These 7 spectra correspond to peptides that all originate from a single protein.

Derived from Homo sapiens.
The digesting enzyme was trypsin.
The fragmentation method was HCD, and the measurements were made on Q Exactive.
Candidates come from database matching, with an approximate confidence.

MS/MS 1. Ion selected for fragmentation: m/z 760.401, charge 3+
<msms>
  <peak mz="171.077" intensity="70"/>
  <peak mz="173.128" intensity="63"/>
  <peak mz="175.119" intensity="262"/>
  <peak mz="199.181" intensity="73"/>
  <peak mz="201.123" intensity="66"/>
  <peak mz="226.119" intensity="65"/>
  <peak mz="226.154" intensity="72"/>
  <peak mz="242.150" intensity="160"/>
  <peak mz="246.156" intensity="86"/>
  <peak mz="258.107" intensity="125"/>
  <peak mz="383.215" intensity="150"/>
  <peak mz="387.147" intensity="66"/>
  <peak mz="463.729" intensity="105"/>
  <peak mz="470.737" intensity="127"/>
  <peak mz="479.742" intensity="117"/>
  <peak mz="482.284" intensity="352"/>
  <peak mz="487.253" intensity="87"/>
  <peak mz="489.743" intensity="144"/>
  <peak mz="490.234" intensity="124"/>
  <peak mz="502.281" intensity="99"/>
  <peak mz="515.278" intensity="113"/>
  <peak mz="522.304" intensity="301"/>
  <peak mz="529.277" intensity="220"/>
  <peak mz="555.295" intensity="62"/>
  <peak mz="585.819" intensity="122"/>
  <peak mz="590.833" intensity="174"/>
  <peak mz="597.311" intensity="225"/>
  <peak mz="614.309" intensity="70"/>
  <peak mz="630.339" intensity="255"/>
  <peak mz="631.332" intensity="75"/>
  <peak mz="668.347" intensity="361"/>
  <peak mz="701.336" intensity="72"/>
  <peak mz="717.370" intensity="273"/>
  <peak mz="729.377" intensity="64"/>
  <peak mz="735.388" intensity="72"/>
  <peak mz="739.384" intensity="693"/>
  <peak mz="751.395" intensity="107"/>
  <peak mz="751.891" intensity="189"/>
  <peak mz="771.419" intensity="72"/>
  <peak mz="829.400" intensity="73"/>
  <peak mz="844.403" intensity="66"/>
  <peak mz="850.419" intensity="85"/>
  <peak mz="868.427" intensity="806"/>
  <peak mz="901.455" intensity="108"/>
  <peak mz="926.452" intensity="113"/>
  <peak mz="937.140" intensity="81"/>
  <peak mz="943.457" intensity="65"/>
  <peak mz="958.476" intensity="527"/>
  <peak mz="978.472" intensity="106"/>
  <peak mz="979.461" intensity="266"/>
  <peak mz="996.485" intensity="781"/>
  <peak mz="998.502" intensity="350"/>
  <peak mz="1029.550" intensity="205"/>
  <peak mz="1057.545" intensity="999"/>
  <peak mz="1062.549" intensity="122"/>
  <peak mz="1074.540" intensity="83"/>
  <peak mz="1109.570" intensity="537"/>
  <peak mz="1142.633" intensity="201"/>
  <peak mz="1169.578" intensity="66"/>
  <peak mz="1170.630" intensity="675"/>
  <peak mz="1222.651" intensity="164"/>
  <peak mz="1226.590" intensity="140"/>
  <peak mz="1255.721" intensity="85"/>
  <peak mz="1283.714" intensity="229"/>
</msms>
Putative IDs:
* RTMIQSPSGVILQEAADVHAR (99%)
Interpreted peaks: 1057.545 b10; 868.427 y8; 996.485 y9; 739.384 y7; 1170.630 b11; 1109.570 y10; 958.476 b9; 668.347 y6; 482.284 y4; 717.370 b6; 979.461 y9-NH3; 175.119 y1; 630.339 b5; 1283.714 b12; 597.311 y5; 529.277 b10(2+); 1029.550 a10; 1142.633 a11; 1222.651 y11; 242.150 int IQ; 383.215 y3; 489.743 y9-H2O(2+); 470.737 b9-H2O(2+); 258.107 int QE; 490.234 y9-NH3(2+); 585.819 b11(2+); 479.742 b9(2+); 901.455 b8; 978.472 y9-H2O; 502.281 b4; 246.156 y2; 1255.721 a12; 850.419 y8-H2O

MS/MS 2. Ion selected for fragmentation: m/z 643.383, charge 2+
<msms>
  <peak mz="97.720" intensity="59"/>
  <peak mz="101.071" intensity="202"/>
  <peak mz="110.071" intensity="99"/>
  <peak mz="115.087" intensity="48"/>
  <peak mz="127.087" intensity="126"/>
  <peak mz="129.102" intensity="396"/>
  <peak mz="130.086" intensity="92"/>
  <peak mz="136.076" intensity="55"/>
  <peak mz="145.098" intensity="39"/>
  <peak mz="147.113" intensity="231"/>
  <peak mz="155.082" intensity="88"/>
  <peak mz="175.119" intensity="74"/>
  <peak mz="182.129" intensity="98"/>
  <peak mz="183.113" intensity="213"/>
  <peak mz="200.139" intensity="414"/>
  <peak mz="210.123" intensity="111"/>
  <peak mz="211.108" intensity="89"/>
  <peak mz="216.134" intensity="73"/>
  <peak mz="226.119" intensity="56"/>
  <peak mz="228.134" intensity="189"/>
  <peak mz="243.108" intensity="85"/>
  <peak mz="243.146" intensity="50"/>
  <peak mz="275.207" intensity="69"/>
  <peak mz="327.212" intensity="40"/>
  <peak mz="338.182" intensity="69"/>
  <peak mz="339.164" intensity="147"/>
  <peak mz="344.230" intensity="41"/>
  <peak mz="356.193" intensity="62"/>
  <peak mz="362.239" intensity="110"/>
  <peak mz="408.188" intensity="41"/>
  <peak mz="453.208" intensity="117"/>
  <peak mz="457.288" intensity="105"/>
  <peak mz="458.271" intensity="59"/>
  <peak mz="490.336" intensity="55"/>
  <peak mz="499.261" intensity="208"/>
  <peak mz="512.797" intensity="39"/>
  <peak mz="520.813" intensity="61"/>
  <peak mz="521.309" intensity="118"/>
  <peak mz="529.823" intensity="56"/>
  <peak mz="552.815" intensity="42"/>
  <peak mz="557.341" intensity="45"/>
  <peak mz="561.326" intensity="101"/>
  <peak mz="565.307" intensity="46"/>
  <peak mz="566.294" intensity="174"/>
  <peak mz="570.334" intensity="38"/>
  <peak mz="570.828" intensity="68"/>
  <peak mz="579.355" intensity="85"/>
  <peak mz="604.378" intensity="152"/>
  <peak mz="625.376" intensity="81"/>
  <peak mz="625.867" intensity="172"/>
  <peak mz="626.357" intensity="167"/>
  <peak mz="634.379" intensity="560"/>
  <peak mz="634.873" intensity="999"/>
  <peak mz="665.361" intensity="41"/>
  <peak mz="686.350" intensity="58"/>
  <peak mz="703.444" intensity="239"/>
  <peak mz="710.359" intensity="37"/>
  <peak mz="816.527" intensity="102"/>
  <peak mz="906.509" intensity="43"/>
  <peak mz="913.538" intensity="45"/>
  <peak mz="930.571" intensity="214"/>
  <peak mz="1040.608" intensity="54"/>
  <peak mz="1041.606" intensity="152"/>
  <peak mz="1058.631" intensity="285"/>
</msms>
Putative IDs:
* QVQNLVNKSKK (99%)
Interpreted peaks: 634.873 prec-NH3(2+); 634.379 prec-H2O(2+); 200.139 a2; 129.102 y1-H2O; 1058.631 y9; 703.444 y6; 147.113 y1; 930.571 y8; 101.071 a1; 228.134 b2; 566.294 b5-NH3; 1041.606 y9-NH3; 604.378 y5; 339.164 b3-NH3; 521.309 y9-NH3(2+); 453.208 b4-NH3; 210.123 b2-H2O; 362.239 y3; 816.527 y7; 561.326 b10-H2O(2+); 130.086 y1-NH3; 211.108 b2-NH3; 243.108 int QN; 579.355 y10(2+); 216.134 int KS; 338.182 b3-H2O; 275.207 y2; 356.193 b3; 520.813 y9-H2O(2+); 458.271 int NKSK; 529.823 y9(2+); 490.336 y4; 243.146 int NK; 565.307 b5-H2O; 913.538 y8-NH3; 906.509 b8-H2O; 665.361 b6-NH3; 344.230 y3-H2O; 570.334 b10(2+)

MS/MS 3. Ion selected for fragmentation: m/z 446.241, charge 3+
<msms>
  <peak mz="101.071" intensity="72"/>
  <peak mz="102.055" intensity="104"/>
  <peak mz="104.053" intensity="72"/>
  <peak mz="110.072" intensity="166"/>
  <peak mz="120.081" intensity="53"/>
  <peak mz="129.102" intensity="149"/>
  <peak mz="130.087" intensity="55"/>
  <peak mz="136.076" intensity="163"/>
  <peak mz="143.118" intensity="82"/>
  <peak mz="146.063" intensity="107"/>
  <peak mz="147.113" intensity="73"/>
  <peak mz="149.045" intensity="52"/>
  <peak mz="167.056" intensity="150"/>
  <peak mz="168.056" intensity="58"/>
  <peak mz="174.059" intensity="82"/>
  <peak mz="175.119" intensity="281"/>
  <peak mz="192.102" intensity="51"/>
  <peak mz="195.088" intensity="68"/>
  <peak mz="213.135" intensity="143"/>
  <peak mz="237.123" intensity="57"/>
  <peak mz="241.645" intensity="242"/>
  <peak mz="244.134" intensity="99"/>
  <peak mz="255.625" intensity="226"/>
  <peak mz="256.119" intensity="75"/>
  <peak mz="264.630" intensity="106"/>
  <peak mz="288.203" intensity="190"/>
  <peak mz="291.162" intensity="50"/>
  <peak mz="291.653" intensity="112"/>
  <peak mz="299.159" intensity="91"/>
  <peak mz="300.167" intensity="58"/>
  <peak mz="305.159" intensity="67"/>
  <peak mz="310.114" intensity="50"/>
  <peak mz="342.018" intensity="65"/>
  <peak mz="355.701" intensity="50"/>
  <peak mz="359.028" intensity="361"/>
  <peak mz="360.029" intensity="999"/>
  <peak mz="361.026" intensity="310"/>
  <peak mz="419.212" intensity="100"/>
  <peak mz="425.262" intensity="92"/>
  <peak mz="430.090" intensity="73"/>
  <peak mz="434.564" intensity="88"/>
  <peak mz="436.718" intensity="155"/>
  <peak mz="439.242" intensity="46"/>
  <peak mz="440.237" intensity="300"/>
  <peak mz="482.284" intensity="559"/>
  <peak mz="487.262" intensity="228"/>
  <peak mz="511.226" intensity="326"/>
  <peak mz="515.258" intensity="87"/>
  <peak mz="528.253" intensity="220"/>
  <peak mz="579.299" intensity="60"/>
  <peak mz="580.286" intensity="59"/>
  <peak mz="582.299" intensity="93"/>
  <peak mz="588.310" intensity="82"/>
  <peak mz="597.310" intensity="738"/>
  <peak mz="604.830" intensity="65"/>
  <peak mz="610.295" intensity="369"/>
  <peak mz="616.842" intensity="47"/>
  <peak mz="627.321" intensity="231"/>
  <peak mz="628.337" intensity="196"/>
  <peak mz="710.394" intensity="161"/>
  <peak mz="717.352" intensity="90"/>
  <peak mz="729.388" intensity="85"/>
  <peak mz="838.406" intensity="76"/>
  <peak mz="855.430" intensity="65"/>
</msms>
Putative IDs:
* QQRDVLDGHLR (99%)
Interpreted peaks: 597.310 y5; 482.284 y4; 610.295 b5-NH3; 511.226 b4-NH3; 440.237 prec-H2O(3+); 175.119 y1; 241.645 y4(2+); 627.321 b5; 255.625 b4-H2O(2+); 528.253 b4; 288.203 y2; 110.072 immonium H; 710.394 y6; 213.135 y3(2+); 264.630 b4(2+); 419.212 b7-H2O(2+); 425.262 y3; 299.159 y5(2+); 838.406 b7-NH3; 256.119 b4-NH3(2+); 101.071 a1; 195.088 int GH; 305.159 b5-H2O(2+); 604.830 y10(2+); 855.430 b7; 579.299 y5-H2O; 580.286 y5-NH3; 355.701 y6(2+); 310.114 int DGH

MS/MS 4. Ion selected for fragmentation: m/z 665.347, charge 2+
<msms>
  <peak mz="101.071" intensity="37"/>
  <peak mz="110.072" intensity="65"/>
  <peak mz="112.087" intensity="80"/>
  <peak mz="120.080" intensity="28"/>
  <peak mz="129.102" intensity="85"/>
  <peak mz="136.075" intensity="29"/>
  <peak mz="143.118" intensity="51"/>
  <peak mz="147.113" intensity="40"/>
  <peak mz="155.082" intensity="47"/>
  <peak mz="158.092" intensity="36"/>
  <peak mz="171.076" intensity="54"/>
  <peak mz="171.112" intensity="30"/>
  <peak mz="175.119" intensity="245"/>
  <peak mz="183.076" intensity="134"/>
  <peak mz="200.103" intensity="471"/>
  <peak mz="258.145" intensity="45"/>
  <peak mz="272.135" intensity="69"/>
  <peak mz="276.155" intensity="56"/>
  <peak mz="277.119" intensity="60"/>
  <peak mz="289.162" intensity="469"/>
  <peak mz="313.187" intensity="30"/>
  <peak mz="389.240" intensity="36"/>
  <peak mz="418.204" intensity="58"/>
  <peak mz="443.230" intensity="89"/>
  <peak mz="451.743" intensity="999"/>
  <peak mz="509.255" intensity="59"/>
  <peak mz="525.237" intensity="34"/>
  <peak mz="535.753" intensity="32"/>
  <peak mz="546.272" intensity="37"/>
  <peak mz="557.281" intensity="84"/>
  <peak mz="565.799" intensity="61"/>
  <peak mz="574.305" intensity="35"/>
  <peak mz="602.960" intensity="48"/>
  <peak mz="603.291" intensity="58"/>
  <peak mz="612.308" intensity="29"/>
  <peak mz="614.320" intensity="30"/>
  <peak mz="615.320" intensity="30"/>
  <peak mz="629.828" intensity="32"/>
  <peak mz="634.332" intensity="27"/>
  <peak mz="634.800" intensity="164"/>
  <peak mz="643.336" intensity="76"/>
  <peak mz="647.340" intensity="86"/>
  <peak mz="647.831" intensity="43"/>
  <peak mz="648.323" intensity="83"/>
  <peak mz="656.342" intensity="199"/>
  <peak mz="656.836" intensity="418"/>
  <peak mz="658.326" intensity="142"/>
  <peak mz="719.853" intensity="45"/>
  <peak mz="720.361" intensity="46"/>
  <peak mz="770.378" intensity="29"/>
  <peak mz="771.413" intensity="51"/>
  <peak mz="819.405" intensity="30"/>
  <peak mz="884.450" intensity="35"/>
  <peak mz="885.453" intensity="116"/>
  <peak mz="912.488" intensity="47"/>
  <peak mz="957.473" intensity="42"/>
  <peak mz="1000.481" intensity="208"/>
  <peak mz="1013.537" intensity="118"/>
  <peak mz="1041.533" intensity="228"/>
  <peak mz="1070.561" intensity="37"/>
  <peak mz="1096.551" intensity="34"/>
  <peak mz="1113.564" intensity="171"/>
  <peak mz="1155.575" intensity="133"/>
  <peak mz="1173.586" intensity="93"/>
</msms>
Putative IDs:
* AQIDNLTRENR (99%)
Interpreted peaks: 451.743 y7(2+); 200.103 b2; 289.162 y2; 656.836 prec-NH3(2+); 175.119 y1; 1041.533 b9; 1000.481 y8-NH3; 656.342 prec-H2O(2+); 1113.564 y9-NH3; 658.326 y5-NH3; 183.076 b2-NH3; 1155.575 b10; 1013.537 a9; 885.453 y7-NH3; 443.230 y7-NH3(2+); 557.281 y4-NH3; 112.087 immonium R-NH3; 272.135 y2-NH3; 565.799 y9(2+); 509.255 y8(2+); 418.204 y3; 771.413 y6-NH3; 912.488 b8; 101.071 immonium Q; 158.092 y1-NH3; 574.305 y4; 629.828 y10(2+); 313.187 b3

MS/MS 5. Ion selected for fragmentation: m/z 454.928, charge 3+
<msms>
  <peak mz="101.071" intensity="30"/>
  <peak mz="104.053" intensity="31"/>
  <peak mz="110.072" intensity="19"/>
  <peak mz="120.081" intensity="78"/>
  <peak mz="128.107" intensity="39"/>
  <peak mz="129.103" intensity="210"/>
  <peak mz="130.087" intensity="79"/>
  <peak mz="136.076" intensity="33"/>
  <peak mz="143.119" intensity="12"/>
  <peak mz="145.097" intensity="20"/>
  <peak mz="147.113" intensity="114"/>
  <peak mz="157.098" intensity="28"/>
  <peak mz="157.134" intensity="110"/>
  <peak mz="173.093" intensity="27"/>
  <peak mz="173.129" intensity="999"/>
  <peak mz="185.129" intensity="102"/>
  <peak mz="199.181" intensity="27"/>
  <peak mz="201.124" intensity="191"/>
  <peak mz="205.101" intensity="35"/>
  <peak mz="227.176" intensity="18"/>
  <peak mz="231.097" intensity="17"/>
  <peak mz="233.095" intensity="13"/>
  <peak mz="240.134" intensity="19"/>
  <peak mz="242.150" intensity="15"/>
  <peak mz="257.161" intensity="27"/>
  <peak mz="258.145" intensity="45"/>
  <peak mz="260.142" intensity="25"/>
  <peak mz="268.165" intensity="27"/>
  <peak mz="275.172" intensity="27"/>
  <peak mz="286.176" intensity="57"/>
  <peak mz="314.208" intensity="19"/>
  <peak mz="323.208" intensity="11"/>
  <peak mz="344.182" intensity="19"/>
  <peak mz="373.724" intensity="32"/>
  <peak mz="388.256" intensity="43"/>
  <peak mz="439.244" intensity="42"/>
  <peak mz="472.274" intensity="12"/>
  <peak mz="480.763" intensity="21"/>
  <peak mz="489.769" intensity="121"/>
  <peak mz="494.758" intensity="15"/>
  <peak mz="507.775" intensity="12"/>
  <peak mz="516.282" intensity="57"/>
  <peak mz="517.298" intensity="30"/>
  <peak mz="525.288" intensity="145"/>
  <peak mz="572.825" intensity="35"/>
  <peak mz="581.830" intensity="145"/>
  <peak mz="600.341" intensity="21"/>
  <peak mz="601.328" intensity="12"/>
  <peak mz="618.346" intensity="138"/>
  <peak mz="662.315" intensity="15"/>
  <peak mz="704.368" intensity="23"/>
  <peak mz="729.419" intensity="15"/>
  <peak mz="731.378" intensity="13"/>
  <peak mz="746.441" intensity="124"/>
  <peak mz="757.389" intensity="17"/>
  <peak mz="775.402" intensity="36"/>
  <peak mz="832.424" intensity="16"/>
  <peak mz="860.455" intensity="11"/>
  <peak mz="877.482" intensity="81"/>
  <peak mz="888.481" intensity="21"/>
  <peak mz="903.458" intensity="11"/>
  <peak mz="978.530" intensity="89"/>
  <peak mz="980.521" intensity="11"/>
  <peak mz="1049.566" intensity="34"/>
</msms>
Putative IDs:
* SLLATMKTELQK (99%)
Interpreted peaks: 173.129 a2; 129.103 y1-H2O; 201.124 b2; 525.288 y9(2+); 581.830 y10(2+); 618.346 y5; 746.441 y6; 489.769 y8(2+); 147.113 y1; 157.134 int LA-CO; 185.129 int LA; 978.530 y8; 877.482 y7; 130.087 y1-NH3; 516.282 y9-H2O(2+); 286.176 int LAT; 258.145 y2-NH3; 388.256 y3; 439.244 y7(2+); 572.825 y10-H2O(2+); 205.101 int TM-CO; 1049.566 y9; 373.724 y6(2+); 104.053 immonium M; 101.071 immonium Q; 517.298 y4; 199.181 int LL-CO; 257.161 y2-H2O; 173.093 int AT; 275.172 y2; 268.165 int LAT-H2O; 260.142 int MK; 480.763 y8-H2O(2+); 600.341 y5-H2O; 145.097 int AT-CO; 314.208 b3; 344.182 int TEL; 227.176 int LL; 231.097 int TE; 729.419 y6-NH3; 242.150 int LQ; 233.095 int TM; 472.274 int KTEL; 860.455 y7-NH3

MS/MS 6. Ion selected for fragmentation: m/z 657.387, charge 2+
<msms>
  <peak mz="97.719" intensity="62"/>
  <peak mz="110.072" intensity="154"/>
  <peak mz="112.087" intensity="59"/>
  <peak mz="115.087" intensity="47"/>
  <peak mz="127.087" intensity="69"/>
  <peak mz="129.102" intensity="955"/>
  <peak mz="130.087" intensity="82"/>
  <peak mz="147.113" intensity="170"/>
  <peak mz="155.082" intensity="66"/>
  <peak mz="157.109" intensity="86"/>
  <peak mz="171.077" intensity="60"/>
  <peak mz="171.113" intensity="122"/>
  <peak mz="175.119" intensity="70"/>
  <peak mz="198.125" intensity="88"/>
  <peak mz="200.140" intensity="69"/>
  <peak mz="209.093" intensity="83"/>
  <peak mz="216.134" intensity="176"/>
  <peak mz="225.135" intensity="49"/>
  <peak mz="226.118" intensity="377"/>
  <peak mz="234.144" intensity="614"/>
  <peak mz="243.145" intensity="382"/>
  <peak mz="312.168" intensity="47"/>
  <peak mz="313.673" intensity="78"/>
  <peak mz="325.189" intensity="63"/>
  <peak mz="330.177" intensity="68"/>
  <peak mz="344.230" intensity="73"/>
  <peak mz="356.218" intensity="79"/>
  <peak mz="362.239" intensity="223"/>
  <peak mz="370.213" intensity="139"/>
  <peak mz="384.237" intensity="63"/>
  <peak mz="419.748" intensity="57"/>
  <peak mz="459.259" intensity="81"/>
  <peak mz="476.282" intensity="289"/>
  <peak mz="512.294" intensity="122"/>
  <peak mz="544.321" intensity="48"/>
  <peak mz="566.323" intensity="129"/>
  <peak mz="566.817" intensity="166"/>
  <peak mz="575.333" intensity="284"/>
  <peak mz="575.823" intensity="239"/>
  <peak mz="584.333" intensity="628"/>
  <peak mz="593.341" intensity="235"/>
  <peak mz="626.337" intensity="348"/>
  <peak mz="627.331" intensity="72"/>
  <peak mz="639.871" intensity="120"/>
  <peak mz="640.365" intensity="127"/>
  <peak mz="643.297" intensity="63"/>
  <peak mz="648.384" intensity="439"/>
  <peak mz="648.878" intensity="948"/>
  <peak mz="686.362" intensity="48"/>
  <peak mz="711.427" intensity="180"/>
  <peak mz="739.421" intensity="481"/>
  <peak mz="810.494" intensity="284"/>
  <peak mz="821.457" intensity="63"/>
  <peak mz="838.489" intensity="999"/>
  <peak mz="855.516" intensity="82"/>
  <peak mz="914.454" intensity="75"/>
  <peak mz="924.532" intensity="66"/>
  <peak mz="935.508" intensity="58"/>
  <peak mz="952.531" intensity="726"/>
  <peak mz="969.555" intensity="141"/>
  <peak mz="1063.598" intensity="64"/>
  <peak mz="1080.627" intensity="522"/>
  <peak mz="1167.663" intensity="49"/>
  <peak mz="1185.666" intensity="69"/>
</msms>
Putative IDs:
* RQVQNLVNKSK (99%)
Interpreted peaks: 838.489 b7; 129.102 y1-H2O; 648.878 prec-NH3(2+); 952.531 b8; 584.333 b10(2+); 234.144 y2; 1080.627 b9; 739.421 b6; 648.384 prec-H2O(2+); 243.145 int NK; 626.337 b5; 476.282 y4; 575.333 b10-H2O(2+); 810.494 a7; 575.823 b10-NH3(2+); 362.239 y3; 711.427 a6; 216.134 y2-H2O; 147.113 y1; 370.213 b6(2+); 512.294 b4; 130.087 y1-NH3; 459.259 y4-NH3; 313.673 b5(2+); 344.230 y3-H2O; 330.177 int NKS; 924.532 a8; 1063.598 b9-NH3; 384.237 b3; 821.457 b7-NH3; 112.087 immonium R-NH3; 935.508 b8-NH3; 419.748 b7(2+); 1167.663 b10; 312.168 int NKS-H2O

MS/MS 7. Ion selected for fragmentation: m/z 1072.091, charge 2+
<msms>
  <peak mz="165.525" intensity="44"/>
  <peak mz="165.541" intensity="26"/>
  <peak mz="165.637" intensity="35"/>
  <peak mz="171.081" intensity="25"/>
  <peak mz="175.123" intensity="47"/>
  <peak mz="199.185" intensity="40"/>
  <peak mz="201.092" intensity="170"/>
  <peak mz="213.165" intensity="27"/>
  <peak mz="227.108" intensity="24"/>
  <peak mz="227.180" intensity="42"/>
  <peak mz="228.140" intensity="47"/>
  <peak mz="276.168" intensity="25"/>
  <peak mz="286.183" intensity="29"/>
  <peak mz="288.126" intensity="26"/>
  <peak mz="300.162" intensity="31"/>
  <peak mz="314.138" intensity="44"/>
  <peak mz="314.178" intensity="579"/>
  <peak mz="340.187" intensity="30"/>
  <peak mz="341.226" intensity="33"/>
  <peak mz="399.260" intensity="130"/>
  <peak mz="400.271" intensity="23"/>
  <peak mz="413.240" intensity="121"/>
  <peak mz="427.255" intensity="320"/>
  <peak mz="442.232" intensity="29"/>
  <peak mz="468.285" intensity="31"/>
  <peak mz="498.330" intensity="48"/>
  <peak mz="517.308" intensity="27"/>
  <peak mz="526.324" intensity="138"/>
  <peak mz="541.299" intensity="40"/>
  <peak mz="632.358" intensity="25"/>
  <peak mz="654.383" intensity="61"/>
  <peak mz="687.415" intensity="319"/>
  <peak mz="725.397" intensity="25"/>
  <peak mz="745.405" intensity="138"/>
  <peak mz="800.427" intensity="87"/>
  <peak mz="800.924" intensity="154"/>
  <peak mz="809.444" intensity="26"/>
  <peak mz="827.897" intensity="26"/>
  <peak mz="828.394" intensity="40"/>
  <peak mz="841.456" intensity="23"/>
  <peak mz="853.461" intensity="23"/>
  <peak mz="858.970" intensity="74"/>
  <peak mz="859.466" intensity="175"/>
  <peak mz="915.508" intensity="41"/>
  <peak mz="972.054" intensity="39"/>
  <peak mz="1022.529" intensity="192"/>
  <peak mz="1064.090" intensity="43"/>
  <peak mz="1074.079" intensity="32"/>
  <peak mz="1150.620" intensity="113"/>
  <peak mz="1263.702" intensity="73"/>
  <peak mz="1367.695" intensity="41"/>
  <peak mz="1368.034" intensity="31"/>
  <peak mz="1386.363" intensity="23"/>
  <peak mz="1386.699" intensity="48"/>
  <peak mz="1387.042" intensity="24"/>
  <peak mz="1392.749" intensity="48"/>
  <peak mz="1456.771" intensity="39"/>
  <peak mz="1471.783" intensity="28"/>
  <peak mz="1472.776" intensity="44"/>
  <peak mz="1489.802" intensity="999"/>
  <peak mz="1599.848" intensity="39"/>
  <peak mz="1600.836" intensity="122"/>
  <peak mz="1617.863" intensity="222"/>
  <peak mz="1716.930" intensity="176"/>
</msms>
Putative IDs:
* AELIVQPELKYGDGIQLTR (99%)
Interpreted peaks: 1489.802 y13; 427.255 b4; 687.415 y6; 1617.863 y14; 1022.529 y9; 1716.930 y15; 859.466 y8; 800.924 y14-NH3(2+); 745.405 y13(2+); 526.324 b5; 399.260 a4; 1600.836 y14-NH3; 1150.620 y10; 800.427 y14-H2O(2+); 858.970 y15(2+); 1263.702 y11; 654.383 b6; 498.330 a5; 1392.749 y12; 1472.776 y13-NH3; 915.508 y16(2+); 1456.771 b13; 1599.848 y14-H2O; 972.054 y17(2+); 468.285 int PELK; 340.187 int PEL; 1471.783 y13-H2O; 517.308 y4; 276.168 y2; 632.358 y11(2+); 841.456 y8-H2O

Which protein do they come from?
Desmoplakin (DSP, P15924).